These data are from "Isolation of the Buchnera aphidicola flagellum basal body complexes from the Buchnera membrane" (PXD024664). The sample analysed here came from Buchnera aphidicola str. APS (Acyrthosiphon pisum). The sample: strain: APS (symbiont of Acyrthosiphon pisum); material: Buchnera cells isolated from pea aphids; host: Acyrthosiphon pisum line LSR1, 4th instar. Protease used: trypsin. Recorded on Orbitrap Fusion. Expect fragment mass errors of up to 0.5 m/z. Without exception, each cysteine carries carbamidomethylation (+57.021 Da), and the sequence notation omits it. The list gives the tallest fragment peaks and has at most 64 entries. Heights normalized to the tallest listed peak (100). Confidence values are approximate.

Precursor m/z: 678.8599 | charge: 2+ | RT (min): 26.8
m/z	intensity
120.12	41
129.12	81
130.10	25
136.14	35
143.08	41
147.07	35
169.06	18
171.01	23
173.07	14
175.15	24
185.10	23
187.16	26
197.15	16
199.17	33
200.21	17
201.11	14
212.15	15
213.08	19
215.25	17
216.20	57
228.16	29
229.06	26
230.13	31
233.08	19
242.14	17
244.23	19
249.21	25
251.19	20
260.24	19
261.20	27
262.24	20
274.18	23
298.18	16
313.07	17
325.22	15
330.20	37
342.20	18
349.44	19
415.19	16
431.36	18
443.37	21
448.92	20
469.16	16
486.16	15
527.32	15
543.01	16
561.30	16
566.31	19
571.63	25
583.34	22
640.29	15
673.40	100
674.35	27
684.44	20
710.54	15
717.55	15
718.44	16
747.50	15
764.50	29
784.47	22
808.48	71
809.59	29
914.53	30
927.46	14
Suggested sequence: TNNLLQPNLSDK 0.99
Modified residues: none; Elemental formula: C57H97N17O21; Precursor error: +0.6 ppm; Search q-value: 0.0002
Peak assignments: y1 = 147.07; y6 = 673.40; y8 = 914.53; b2 = 216.20; b3 = 330.20; b4 = 443.37; b6 = 684.44; y1-18 = 129.12; y7-17 = 784.47; b2-17 = 199.17; b3-17 = 313.07; a4 = 415.19; y6 M+1 = 674.35